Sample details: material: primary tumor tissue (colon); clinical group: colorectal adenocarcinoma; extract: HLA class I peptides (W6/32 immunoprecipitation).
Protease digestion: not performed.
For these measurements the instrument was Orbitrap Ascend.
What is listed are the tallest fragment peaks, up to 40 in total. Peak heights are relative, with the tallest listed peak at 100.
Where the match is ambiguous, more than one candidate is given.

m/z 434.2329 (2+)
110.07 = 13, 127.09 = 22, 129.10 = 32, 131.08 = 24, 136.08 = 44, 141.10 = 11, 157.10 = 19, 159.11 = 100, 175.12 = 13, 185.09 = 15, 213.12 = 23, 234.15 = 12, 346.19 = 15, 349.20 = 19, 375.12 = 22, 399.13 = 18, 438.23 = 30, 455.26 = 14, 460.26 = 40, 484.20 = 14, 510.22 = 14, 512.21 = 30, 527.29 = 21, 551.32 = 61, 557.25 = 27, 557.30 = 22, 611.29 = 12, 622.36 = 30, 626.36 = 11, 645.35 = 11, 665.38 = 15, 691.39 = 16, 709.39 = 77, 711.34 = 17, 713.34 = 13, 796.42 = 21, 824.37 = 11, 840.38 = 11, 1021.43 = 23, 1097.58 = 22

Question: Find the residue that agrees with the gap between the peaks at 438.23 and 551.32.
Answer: Delta = 113.09; match: leucine or isoleucine (L/I) (residue mass 113.08).

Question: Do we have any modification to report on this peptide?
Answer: No modifications to list.

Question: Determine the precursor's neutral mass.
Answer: Using (m/z − 1.00728) × 2, the mass is 866.451 Da.

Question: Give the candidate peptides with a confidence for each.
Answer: {"ASSALGFSK": 0.99}

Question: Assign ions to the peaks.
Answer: 709.39 (y7) | 551.32 (y5) | 129.10 (y1-H2O) | 622.36 (y6) | 438.23 (y4) | 131.08 (a2) | 796.42 (y8) | 346.19 (y7-H2O++) | 234.15 (y2)

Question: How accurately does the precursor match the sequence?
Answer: By calculation the m/z is 434.2322, which means an error of +1.7 ppm.

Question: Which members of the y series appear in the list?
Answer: y2, y4, y5, y6, y7 and y8.

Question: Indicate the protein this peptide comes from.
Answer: Histone-lysine N-methyltransferase NSD2 (NSD2, O96028), residues 607 to 615.